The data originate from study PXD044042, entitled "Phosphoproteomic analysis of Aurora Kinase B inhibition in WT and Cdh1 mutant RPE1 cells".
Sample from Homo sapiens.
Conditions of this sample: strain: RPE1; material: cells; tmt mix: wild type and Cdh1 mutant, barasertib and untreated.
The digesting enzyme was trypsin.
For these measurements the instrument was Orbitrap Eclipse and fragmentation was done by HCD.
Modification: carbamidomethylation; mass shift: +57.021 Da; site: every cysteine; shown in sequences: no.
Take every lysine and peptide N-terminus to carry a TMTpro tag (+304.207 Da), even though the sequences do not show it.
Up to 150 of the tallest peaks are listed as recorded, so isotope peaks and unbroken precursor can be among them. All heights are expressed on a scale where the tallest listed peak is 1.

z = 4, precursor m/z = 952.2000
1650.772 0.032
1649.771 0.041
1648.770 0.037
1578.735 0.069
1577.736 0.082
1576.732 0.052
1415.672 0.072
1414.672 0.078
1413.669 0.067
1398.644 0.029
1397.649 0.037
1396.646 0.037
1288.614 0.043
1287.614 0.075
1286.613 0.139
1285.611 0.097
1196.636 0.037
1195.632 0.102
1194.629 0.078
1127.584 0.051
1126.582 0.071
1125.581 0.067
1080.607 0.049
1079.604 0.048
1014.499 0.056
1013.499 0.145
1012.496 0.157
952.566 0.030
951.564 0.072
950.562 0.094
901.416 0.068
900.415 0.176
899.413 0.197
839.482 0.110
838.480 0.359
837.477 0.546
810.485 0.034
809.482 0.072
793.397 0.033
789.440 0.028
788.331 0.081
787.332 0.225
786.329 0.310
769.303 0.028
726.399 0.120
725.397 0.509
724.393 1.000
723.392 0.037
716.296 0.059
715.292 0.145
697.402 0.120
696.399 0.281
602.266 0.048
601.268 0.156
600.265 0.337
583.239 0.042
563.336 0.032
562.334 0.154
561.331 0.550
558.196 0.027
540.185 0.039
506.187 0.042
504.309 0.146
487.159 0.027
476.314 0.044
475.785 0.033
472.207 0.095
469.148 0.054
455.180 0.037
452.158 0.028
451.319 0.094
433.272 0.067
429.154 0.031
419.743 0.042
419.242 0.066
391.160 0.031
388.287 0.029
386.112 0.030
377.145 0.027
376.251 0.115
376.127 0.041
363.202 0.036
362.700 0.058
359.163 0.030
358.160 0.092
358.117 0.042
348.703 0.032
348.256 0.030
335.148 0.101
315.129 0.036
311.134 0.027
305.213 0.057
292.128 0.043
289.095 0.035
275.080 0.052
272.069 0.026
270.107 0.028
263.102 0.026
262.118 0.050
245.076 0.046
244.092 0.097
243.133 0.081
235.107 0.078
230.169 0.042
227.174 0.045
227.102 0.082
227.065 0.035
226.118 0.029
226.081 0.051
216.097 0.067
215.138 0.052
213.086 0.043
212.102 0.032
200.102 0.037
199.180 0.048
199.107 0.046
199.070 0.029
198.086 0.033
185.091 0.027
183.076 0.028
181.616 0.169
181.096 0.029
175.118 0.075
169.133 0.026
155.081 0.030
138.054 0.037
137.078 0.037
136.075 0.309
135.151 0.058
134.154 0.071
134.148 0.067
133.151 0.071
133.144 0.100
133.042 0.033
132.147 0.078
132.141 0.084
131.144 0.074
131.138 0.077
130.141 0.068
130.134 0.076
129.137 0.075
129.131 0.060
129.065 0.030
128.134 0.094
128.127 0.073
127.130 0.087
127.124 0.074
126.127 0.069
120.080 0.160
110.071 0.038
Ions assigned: 175.12 y1 +R | 335.15 y2 +C | 472.21 y3 +H | 600.27 y4 +Q | 715.29 y5 +D | 786.33 y6 +A | 899.41 y7 +I | 1012.50 y8 +L | 1125.58 y9 +L | 1285.61 y10 +C | 1413.67 y11 +Q | 1576.73 y12 +Y | 376.25 b1 +A | 433.27 b2 +G | 504.31 b3 +A | 561.33 b4 +G | 724.39 b5 +Y | 837.48 b6 +I | 950.56 b7 +L | 1079.60 b8 +E | 1194.63 b9 +D | 455.18 y3-NH3 | 583.24 y4-NH3 | 769.30 y6-NH3 | 1396.65 y11-NH3 | 348.26 a1 | 476.31 a3 | 696.40 a5 | 809.48 a6 | 129.07 GA internal | 198.09 NT-H2O internal | 199.18 IL-CO internal | 200.10 AQ internal | 215.14 LE-CO internal | 216.10 NT internal | 226.08 NE-H2O internal | 227.07 ED-H2O internal | 227.17 IL internal | 235.11 AY internal | 243.13 LE internal | 244.09 NE internal | 245.08 ED internal | 262.12 FN internal | 263.10 DF internal | 275.08 CN internal | 289.10 QC internal | 292.13 YQ internal | 315.13 NEA internal | 358.12 CNT-H2O internal | 358.16 LED internal | 376.13 CNT internal | 377.15 DFN internal | 391.16 FNE internal | 452.16 YQC internal | 506.19 EDFN internal | 110.07 imm. H | 120.08 imm. F | 133.04 imm. C(cam) | 136.08 imm. Y | 305.21 cleaved tag | 126.13 reporter ion | 127.12 reporter ion | 127.13 reporter ion | 128.13 reporter ion | 128.13 reporter ion | 129.13 reporter ion | 129.14 reporter ion | 130.13 reporter ion | 130.14 reporter ion | 131.14 reporter ion | 131.14 reporter ion | 132.14 reporter ion | 132.15 reporter ion | 133.14 reporter ion | 133.15 reporter ion | 134.15 reporter ion | 134.15 reporter ion | 135.15 reporter ion | 137.08 imm. Y isotope | 359.16 LED internal isotope | 562.33 b4 isotope | 563.34 b4 2nd isotope | 601.27 y4 isotope | 602.27 y4 2nd isotope | 697.40 a5 isotope | 716.30 y5 isotope | 725.40 b5 isotope | 726.40 b5 2nd isotope | 787.33 y6 isotope | 788.33 y6 2nd isotope | 810.49 a6 isotope | 838.48 b6 isotope | 839.48 b6 2nd isotope | 900.42 y7 isotope | 901.42 y7 2nd isotope | 951.56 b7 isotope | 952.57 b7 2nd isotope | 1013.50 y8 isotope | 1014.50 y8 2nd isotope | 1080.61 b8 isotope | 1126.58 y9 isotope | 1127.58 y9 2nd isotope | 1195.63 b9 isotope | 1196.64 b9 2nd isotope | 1286.61 y10 isotope | 1287.61 y10 2nd isotope | 1288.61 y10 3rd isotope | 1397.65 y11-NH3 isotope | 1398.64 y11-NH3 2nd isotope | 1414.67 y11 isotope | 1415.67 y11 2nd isotope | 1577.74 y12 isotope | 1578.74 y12 2nd isotope
Sequence: AGAGYILEDFNEAQCNTAYQCLLIADQHCR
Certainty: secure
Not ruled out: -
Molecular formula: C156[13C]7H250N44[15N]2O53S3
Calculated monoisotopic mass: 3804.7619 Da
Mass error: +2.4 ppm
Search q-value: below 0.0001
Neutral mass: 3804.771 Da